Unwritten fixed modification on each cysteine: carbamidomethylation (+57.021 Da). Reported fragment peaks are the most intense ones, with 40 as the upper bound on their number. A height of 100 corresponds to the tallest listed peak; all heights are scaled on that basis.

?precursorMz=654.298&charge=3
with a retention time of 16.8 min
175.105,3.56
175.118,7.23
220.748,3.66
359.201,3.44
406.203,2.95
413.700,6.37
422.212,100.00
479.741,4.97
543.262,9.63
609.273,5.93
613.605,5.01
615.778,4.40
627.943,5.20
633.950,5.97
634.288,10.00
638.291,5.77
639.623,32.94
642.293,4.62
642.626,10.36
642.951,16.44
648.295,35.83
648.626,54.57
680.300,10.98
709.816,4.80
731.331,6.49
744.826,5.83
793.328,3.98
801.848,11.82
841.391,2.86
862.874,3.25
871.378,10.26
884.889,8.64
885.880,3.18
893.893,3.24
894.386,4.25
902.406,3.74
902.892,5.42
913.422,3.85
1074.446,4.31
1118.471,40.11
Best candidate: TTRNEEQSGDGSRHSGSR
How sure: high
PTMs: none
Elemental formula: C73H121N31O33
Calculated monoisotopic mass: 1959.8743 Da
Matched intensity: 71%
Backbone bonds with an ion: 8 of 17
Fragment ions:
ion	m/z
a2	175.105
y1	175.118
b3	359.201
y4	406.203
y8-17^2	413.700
y8^2	422.212
y5	543.262
y12^2	615.778
parent-18^3	648.295
parent-17^3	648.626
y13^2	680.300
b13^2	709.816
b6	731.331
y14^2	744.826
y15-17^2	793.328
y15^2	801.848
y16-17^2	871.378
b17-18^2	884.889
b17^2	893.893
b17^2 isotope	894.386
b10	1118.471

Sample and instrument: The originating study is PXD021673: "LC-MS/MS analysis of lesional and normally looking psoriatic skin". The sample derives from Homo sapiens. Recorded for this sample: material: healthy skin; clinical group: healthy volunteer. Digestion of the proteins employed trypsin. Mass spectrometer: Q Exactive. Fragmentation method: HCD.